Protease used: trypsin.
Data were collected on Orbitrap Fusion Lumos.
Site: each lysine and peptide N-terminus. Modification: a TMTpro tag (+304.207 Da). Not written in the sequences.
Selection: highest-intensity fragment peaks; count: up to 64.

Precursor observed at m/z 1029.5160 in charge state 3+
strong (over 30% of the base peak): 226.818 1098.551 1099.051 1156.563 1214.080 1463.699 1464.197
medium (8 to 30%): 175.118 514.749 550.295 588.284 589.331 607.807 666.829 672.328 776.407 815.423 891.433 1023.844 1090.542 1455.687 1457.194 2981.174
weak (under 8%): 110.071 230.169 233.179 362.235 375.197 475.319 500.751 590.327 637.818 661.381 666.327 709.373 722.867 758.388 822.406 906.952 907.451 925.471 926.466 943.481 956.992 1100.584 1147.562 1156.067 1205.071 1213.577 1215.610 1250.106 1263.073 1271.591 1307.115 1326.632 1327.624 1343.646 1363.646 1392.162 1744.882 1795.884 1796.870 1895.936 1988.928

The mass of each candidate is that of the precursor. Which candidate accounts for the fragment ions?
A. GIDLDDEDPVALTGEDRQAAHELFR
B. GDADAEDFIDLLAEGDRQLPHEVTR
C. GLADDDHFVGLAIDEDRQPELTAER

The answer is C, GLADDDHFVGLAIDEDRQPELTAER. How many b and y ions does each candidate match? 4 for A, 2 for B and 24 for C.

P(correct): 99%
Marked peaks:
mz,ion
110.07,imm. H
175.12,y1
362.24,b1
375.20,y3
475.32,b2
514.75,b7(2+)
550.30,y9(2+)
588.28,b8(2+)
589.33,y5
607.81,y10(2+)
637.82,b9(2+)
661.38,b4
666.33,b10(2+)
666.83,b10(2+) iso1
672.33,y11(2+)
722.87,b11(2+)
758.39,b12(2+)
776.41,b5
815.42,y7
891.43,b6
906.95,y16(2+)
907.45,y16(2+) iso1
925.47,y8-H2O
926.47,y8-H2O iso1
943.48,y8
1023.84,parent-NH3(3+)
1098.55,y19(2+)
1156.07,y20(2+)
1205.07,y21-NH3(2+)
1213.58,y21(2+)
1326.63,y11-NH3
1343.65,y11
1795.88,y16-NH3